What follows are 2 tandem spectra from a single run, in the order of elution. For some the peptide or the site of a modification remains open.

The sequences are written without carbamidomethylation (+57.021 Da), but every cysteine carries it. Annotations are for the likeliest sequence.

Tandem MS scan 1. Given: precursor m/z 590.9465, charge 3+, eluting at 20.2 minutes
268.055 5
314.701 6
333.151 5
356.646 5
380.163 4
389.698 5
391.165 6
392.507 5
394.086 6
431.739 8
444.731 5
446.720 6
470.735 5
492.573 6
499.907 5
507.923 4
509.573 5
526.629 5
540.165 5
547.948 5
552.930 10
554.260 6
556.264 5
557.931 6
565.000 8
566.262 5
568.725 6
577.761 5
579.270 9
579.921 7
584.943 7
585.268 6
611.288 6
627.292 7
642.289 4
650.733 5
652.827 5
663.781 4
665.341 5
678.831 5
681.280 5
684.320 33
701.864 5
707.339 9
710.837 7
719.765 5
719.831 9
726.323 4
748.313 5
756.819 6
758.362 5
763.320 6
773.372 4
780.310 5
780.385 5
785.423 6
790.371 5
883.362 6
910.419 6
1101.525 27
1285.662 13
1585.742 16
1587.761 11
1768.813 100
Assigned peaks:
333.15	b3
470.74	y8-NH3++
552.93	y15+++
579.27	y5
584.94	precursor-H2O+++
585.27	precursor-NH3+++
684.32	y12++
707.34	y6
710.84	y13-H2O++
719.83	y13++
910.42	b9-NH3
1101.53	y10
1585.74	y14
Assignment: NAFAHESGIHQDGM[Oxidation]LK
Conf.: 0.90
Precursor mass error: +1.2 ppm

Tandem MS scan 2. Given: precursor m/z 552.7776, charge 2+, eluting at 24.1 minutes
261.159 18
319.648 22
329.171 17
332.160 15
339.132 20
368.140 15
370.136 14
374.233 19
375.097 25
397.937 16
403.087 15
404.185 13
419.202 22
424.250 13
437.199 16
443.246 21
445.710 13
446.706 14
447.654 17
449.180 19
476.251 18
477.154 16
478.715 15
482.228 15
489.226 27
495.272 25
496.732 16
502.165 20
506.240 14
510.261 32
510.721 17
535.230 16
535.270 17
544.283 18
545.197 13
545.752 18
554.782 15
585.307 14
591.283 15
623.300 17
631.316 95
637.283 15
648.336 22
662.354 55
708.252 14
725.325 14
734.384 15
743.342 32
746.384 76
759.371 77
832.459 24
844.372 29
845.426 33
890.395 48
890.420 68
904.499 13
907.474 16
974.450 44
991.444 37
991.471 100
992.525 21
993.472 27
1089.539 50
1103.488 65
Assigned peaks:
404.19	y3
437.20	y7-NH3++
445.71	y7++
631.32	y5
759.37	y6
890.42	y7
974.45	y8-NH3
991.47	y8
Assignment: ITMQNLNDR
Conf.: 0.50
Next best: LTMQNLNDR (0.25); anything else (0.25)
Mass alone cannot separate the I and L versions.

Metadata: organism=Caulobacter vibrioides NA1000. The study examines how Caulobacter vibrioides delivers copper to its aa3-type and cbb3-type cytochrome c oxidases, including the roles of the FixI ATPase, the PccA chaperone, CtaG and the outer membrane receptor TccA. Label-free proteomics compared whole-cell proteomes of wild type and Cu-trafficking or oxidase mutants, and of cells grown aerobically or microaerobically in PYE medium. The sample: strain: NA1000; material: whole cells. Proteins were cut into peptides with trypsin. The instrument used was timsTOF Pro.